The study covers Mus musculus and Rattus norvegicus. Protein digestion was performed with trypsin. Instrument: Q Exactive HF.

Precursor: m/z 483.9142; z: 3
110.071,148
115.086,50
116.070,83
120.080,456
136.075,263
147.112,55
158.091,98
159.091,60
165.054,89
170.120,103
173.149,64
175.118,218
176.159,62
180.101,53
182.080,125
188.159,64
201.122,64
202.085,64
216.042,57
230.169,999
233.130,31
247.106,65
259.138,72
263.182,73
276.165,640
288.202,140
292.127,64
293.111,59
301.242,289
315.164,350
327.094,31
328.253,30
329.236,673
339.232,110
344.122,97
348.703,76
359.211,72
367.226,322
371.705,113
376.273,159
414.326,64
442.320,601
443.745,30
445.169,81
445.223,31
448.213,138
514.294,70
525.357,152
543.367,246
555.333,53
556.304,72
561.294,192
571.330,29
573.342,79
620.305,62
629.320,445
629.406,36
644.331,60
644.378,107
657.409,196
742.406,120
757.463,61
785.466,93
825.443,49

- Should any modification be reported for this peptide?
  Reportable modification: yes; a TMT 6/10/11-plex tag on the N-terminus and oxidation on M5.

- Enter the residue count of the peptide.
  10 residues in total.

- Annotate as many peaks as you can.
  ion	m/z
y1 +R	175.118
y2 +T	276.165
y4 +GD	448.213
y5 +I	561.294
b1 +[TMT6plex]-H	367.226
b2 +F	514.294
b3 +D	629.320
b3++	315.164
b4 +L	742.406
b4++	371.705
b5++ +M[Oxidation]	445.223
y1-NH3	158.091
y2-NH3	259.138
y6-CH4SO	644.331
b5-CH4SO	825.443
a1	339.232
immonium H	110.071
immonium F	120.080
cleaved tag	230.169

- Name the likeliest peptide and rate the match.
  [TMT6plex]-HFDLM[Oxidation]IGDTR - 99%

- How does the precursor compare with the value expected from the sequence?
  We calculate m/z 483.9168, so the error is -5.3 ppm.

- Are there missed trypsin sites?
  Missed cleavages: none.